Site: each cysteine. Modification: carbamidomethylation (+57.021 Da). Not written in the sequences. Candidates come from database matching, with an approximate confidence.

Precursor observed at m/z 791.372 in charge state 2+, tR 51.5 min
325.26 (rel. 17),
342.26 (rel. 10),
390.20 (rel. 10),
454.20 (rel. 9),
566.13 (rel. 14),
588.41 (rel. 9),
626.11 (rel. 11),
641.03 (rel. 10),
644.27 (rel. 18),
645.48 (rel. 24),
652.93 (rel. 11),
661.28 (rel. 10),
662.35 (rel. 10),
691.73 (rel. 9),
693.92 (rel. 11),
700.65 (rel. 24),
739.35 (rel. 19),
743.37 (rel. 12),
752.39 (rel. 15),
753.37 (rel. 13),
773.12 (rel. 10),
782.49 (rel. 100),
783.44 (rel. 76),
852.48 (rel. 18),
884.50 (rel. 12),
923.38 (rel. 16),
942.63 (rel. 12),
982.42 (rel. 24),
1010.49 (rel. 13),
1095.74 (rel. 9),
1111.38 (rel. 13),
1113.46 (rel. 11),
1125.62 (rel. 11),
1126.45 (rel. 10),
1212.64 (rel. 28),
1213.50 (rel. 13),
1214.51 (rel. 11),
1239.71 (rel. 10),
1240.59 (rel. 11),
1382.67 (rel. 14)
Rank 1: QAGITETEWTSGSSK
Confidence: very likely, 90%
Mods: none
Intensity explained: 36%
Cleavages seen: 6 of 14
Cleavage: one end was not made by the enzyme
Residues whose order the peaks leave open: Q1-A2, G3-I4, T7-E8, T10-K15
Marked peaks: [(342.26, "a_4"), (454.20, "b_5-NH3"), (566.13, "y_6"), (691.73, "y_13^2+"), (752.39, "y_7"), (782.49, "prec-H2O^2+"), (982.42, "y_9"), (1111.38, "y_10"), (1212.64, "y_11"), (1213.50, "y_11 13C"), (1382.67, "y_13")]

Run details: Sample from Homo sapiens. Conditions of this sample: strain: HEK293 Flp-In T-REx; material: centrosome-nucleus complexes; extract: streptavidin pull-down (BioID). The proteins had been digested by trypsin. Run on Orbitrap Fusion, fragmented with CID. Low-resolution MS/MS; allow 0.5 m/z on fragment masses.